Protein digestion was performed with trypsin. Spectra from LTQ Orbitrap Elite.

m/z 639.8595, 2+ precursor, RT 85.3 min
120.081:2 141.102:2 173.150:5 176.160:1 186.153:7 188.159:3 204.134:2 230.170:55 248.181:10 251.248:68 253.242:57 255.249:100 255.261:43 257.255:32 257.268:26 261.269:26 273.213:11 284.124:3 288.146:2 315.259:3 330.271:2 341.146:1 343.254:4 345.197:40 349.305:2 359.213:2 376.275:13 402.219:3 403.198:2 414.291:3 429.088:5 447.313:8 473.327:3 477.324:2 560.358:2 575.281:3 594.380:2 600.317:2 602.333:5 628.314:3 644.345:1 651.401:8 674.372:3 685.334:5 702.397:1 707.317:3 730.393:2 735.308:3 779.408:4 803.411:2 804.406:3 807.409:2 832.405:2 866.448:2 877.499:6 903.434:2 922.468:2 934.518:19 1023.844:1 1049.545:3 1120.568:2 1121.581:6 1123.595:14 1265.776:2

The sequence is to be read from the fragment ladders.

From precursor m/z 639.8595 and charge 2+, the neutral mass comes to 1277.704 Da.

y series | from C-terminus | start H2O + H+ (19.018):
y1 376.275: +357.257 = K(+229.16)
y2 447.313: +71.038 = A
y3 594.380: +147.067 = F
y4 651.401: +57.021 = G
y6 877.499: +226.098 = tentatively E + P, order unknown
y7 934.518: +57.019 = G
End of the y ladder to MH+: 344.19 = D with the terminal +229.16

For the b series, read from the N-terminus and start from a proton (1.007):
b1 345.197: +344.190 = D with the terminal +229.16
b2 402.219: +57.022 = G
b4 628.314: +226.095 = tentatively E + P, order unknown
b5 685.334: +57.020 = G
b6 832.405: +147.071 = F
b7 903.434: +71.029 = A
MH+ - H2O - last b ion: 357.27 = K(+229.16)

Result: [+229.1629]-DG[226.095]GFAK[+229.1629], incomplete where a mass is shown.

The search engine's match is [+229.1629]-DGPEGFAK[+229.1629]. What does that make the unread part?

The gap of 226.095 is PE, calculated 226.095.
The whole peptide comes to 1277.702 Da, against 1277.704 measured.

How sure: almost certain
Ion assignments:
imm F: 120.08
whole tag: 230.17
b(1)+: 345.20
y(1)+: 376.28
b(2)+: 402.22
y(2)+: 447.31
y(3)+: 594.38
a(4)+: 600.32
b(4)+: 628.31
y(4)+: 651.40
b(5)+: 685.33
a(6)+: 804.41
b(6)+: 832.41
y(6)+: 877.50
b(7)+: 903.43
y(7)+: 934.52